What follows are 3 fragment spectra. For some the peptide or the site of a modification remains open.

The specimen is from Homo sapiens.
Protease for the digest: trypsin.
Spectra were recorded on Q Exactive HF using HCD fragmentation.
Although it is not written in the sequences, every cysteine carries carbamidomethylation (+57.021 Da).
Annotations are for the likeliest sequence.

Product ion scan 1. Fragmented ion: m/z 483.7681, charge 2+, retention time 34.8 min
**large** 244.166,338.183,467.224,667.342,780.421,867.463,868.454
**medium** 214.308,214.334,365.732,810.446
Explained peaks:
ion	m/z
y2	338.183
y3	467.224
y4	667.342
y5	780.421
y6	867.463
Sequence: VSLK(+72.02)EYR (prob. 0.90)
Share of listed intensity explained: 71%

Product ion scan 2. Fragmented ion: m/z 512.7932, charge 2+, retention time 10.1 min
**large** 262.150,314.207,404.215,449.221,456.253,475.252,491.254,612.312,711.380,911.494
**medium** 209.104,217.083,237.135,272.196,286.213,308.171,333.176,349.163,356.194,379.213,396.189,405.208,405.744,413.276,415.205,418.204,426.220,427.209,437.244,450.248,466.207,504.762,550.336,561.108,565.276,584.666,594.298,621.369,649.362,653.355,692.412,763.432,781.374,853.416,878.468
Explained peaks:
ion	m/z
y3	333.176
y4	404.215
y5	475.252
y6	612.312
y7	711.380
y7²⁺	356.194
y8	911.494
y8²⁺	456.253
b2	314.207
b3	413.276
b4	550.336
b5	621.369
b6	692.412
b8	878.468
y6-H2O	594.298
a2	286.213
int. HA	209.104
int. VH	237.135
int. VHA	308.171
int. VHAA	379.213
Sequence: IK(+72.02)VHAAADK (prob. 0.75)

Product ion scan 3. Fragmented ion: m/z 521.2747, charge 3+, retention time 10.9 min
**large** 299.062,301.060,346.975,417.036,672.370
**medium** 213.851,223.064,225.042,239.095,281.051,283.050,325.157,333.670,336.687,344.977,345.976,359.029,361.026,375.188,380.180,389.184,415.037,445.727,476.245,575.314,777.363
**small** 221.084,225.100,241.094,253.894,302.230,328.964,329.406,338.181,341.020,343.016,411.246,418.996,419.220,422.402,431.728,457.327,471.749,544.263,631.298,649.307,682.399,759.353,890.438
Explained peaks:
ion	m/z
y4	419.220
y5	476.245
y6	575.314
y7	672.370
y7²⁺	336.687
b2	338.181
b5	649.307
b5²⁺	325.157
b6	777.363
b6²⁺	389.184
b7	890.438
b7²⁺	445.727
b4-H2O	544.263
b5-H2O	631.298
b6-H2O	759.353
b6-H2O²⁺	380.180
Sequence: K(+72.02)HSHSQLPVGTGNK (prob. 0.90)
Share of listed intensity explained: 23%